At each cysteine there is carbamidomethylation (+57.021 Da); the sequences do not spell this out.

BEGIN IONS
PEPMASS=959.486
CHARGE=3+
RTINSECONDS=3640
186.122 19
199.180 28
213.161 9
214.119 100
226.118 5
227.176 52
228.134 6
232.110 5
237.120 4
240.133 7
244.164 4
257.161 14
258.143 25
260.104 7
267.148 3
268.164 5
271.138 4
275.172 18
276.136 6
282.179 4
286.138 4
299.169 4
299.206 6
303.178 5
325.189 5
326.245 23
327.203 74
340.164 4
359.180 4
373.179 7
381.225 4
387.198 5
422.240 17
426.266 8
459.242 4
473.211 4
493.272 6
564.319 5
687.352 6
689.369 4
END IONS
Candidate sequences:
1. NVLVCVLAHHFGHDFNPQVQAAFQK	0.90
Chemical formula: C131H194N38O34S
Calculated monoisotopic mass: 2875.4340 Da
Cleavages seen: 7 of 24
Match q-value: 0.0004
Cleavage: one end was not made by the enzyme
Residues the ladder does not order: N1-V2, C5-Q20, Q24-K25
Peak labels: 275.17 -> y2 | 422.24 -> y3 | 493.27 -> y4 | 564.32 -> y5 | 214.12 -> b2 | 327.20 -> b3 | 426.27 -> b4 | 257.16 -> y2-H2O | 258.14 -> y2-NH3 | 186.12 -> a2 | 299.21 -> a3 | 213.16 -> int(VL) | 226.12 -> int(PQ) | 228.13 -> int(QV) | 276.14 -> int(FQ) | 299.17 -> int(VQA) | 325.19 -> int(PQV) | 340.16 -> int(NPQ)

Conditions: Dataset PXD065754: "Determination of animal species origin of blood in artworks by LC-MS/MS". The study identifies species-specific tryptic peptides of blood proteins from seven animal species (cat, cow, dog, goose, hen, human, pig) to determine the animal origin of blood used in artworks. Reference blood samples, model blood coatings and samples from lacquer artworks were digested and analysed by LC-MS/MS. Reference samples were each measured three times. The enzyme used for digestion was trypsin. Recorded on timsTOF HT.